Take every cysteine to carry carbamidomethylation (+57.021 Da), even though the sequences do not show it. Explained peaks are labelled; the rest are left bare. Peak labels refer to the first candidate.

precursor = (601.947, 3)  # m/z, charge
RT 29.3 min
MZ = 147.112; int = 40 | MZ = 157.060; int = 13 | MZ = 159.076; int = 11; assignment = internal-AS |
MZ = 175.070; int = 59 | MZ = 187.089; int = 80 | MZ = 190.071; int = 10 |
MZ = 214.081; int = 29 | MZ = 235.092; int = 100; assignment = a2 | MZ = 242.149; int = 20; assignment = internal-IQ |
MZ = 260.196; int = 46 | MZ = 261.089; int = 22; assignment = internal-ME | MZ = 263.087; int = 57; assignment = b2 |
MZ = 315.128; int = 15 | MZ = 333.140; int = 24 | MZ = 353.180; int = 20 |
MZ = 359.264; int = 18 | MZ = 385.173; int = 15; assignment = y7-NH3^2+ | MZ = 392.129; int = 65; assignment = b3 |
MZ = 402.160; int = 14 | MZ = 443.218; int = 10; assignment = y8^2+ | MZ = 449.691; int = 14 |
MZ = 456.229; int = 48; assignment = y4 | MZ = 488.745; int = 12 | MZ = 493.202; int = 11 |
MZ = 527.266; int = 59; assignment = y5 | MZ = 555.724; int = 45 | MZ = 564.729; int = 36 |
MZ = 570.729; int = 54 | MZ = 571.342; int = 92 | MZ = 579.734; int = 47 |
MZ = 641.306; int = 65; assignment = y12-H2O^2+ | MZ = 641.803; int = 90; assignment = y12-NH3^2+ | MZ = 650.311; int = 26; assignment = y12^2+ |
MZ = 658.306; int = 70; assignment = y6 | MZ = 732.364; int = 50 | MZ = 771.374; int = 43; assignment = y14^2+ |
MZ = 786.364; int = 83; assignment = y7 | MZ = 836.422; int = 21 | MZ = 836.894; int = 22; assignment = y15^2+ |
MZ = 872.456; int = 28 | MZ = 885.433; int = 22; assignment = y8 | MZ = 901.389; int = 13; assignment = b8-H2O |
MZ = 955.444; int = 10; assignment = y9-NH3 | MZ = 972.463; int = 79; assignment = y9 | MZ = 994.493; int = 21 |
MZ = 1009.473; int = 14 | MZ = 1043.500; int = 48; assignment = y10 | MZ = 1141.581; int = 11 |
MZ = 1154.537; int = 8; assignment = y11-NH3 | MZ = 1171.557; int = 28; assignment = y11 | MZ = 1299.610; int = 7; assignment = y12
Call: MMEIQQASVQMAGHSR (confidence 99%)
Modifications: none
Molecular formula: C72H122N24O24S3
Explained intensity: 55%
Backbone bonds with an ion: 12 of 15
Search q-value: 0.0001
Observed mass: 1802.819 Da
Residues whose order the peaks leave open: G13-R16

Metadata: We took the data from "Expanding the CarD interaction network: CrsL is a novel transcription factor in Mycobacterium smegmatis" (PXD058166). Source organism: Mycolicibacterium smegmatis. Sample conditions: material: cells; genotype: ApeB-FLAG; treatment: anhydrotetracycline induction; dose: 10 ng/mL anhydrotetracycline; time: stationary phase (24 h); medium: Middlebrook 7H9 with 0.2% glycerol and 0.05% Tween 80; extract: anti-FLAG immunoprecipitation eluate. Proteins were cut into peptides with trypsin. The measurements used Orbitrap Fusion Lumos as the mass spectrometer and HCD for fragmentation.